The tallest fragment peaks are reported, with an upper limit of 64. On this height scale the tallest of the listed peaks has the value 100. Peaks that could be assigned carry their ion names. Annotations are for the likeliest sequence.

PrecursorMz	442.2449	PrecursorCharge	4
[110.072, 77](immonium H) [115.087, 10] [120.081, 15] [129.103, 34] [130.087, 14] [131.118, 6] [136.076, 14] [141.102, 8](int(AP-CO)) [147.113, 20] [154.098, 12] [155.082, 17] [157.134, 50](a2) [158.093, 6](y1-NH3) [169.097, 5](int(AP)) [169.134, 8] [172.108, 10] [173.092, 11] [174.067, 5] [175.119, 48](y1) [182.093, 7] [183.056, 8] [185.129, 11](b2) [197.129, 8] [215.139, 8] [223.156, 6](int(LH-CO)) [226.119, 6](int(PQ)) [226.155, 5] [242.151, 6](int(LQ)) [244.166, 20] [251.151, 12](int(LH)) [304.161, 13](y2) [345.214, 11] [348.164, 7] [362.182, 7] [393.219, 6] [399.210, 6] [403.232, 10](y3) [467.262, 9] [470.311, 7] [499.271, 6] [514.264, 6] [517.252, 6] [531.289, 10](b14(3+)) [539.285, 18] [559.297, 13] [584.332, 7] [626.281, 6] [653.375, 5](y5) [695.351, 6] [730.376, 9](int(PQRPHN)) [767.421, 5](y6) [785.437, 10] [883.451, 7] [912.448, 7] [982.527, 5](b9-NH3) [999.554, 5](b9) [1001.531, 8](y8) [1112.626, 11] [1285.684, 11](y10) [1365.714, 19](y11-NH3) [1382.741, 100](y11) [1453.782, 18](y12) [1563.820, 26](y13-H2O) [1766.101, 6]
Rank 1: ALQAPQRPHNLHVER [0.99]
Mods: none
Chemical formula: C76H124N28O21
Intensity explained: 55%
Bonds covered: 10 of 14
Order not shown by the fragments: A1-L2, Q6-R7, P8-H9, L11-H12

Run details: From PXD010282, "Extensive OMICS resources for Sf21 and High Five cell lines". Species listed for the study: Spodoptera frugiperda and Trichoplusia ni. Conditions of this sample: strain: Sf21; material: cells; extract: tryptic peptides, high pH reversed-phase prefractionated; method: MaxQuant Andromeda peak list, HCD FTMS. The sample was digested using trypsin. Note that fragments of known charge are reported as if singly charged.